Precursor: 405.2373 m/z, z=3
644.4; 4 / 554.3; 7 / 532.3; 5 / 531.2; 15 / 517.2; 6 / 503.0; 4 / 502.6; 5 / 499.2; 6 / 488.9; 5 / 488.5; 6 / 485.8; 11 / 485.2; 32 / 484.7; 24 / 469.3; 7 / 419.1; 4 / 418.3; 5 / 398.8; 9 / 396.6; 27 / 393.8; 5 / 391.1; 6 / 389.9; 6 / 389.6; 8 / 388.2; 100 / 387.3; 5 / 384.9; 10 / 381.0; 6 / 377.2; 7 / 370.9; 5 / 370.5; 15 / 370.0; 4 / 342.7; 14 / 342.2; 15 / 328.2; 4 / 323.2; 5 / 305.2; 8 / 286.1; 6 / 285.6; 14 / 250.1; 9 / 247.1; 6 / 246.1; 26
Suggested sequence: (+304.21)-GHALLGDAR, 98%
Explained intensity: 29%
Bond coverage: 5 of 8
Precursor neutral mass: 1212.690 Da
Residues whose order the peaks leave open: G1-H2, G6-D7, A8-R9
Annotation: y2 = 246.1, b2^2 = 250.1, b3^2 = 285.6, b4^2 = 342.2, b5^2 = 398.8, b7^2 = 485.2, b2 = 499.2, y5 = 531.2, y5 iso1 = 532.3, y6 = 644.4

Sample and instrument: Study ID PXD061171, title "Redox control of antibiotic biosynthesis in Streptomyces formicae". The sample derives from Streptomyces formicae. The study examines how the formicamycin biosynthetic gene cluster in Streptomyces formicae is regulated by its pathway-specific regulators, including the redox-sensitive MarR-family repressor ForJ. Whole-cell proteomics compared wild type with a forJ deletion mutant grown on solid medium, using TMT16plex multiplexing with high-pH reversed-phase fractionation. Sample conditions: material: whole-cell biomass; medium: SFM agar; time: 5 days growth. Cleavage enzyme: trypsin. MS/MS on Orbitrap Eclipse, fragmentation by CID. Expect fragment mass errors of up to 0.5 m/z.